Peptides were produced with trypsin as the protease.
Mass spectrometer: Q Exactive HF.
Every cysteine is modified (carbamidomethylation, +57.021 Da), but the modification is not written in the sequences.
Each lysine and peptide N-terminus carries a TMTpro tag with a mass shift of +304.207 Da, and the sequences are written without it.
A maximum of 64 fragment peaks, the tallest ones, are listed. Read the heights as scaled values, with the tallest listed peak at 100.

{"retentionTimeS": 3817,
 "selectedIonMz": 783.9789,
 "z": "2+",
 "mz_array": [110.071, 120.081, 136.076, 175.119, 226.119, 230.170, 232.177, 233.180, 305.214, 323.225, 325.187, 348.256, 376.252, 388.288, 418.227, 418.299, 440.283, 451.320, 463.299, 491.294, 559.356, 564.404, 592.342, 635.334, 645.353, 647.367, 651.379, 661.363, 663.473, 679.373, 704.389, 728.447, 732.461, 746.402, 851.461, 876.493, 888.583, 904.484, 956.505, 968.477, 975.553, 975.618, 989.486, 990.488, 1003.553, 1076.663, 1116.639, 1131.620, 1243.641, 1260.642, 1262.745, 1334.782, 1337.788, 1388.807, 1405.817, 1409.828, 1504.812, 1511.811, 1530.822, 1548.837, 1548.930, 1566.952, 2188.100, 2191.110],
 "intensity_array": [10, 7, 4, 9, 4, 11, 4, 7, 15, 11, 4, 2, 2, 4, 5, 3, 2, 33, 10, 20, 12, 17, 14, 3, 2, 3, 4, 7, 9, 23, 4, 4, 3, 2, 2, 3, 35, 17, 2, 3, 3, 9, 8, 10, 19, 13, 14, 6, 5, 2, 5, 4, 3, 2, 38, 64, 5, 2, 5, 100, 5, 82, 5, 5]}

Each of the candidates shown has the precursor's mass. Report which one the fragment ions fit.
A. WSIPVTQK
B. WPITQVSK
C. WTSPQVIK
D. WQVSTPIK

WTSPQVIK, candidate C. Count the b and y ions that match: 4 for A, 4 for B, 12 for C and 6 for D.

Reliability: 99%
Peak assignments:
- 451.320: y1
- 564.404: y2
- 663.473: y3
- 888.583: y5
- 975.618: y6
- 1076.663: y7
- 491.294: b1
- 592.342: b2
- 679.373: b3
- 904.484: b5
- 1003.553: b6
- 1116.639: b7
- 661.363: b3-H2O
- 463.299: a1
- 651.379: a3
- 876.493: a5
- 975.553: a6
- 1566.952: parent
- 325.187: int. PQV
- 305.214: whole tag